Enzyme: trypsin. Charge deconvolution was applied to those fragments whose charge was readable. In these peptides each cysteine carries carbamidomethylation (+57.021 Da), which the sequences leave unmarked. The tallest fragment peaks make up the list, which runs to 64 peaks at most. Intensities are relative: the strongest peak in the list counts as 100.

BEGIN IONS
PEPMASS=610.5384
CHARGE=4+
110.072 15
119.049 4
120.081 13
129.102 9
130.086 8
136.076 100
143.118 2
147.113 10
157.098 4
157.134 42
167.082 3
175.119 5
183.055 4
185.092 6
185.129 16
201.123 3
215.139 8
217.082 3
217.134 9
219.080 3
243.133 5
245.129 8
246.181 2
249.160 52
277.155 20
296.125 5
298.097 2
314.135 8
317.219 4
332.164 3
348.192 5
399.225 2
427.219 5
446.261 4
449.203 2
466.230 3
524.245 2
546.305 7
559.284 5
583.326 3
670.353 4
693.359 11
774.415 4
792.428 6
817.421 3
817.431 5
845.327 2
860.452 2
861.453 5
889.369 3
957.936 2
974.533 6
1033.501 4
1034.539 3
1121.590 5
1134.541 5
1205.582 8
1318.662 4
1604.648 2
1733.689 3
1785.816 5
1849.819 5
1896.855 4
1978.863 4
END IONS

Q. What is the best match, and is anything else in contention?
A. YLALESM[Oxidation]CHLATSEFSHEAVK
Estimated confidence: 0.99

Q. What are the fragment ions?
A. 110.072 is imm. H; 120.081 is imm. F; 129.102 is y1-H2O; 130.086 is y1-NH3; 136.076 is imm. Y; 147.113 is y1; 157.134 is int. LA-CO; 185.129 is int. LA; 215.139 is int. LE-CO; 217.082 is int. ES; 243.133 is int. LE; 246.181 is y2; 249.160 is a2; 277.155 is b2; 298.097 is int. CH; 317.219 is y3; 348.192 is b3; 446.261 is y4; 670.353 is y6; 817.421 is y7; 1033.501 is y9; 1134.541 is y10; 1205.582 is y11; 1318.662 is y12; 1785.816 is y16-CH4SO; 1849.819 is y16; 1978.863 is y17

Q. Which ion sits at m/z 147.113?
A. m/z: 147.113 | Ion: y1 | Description: the last residue (K), charge 1+

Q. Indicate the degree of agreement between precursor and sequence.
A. Calculation gives m/z 610.5384, hence an error of -0.1 ppm.

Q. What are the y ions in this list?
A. y1, y2, y3, y4, y6, y7, y9, y10, y11, y12, y16 and y17.

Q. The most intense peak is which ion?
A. The signal at m/z 136.076 is annotated imm. Y: the immonium ion of tyrosine.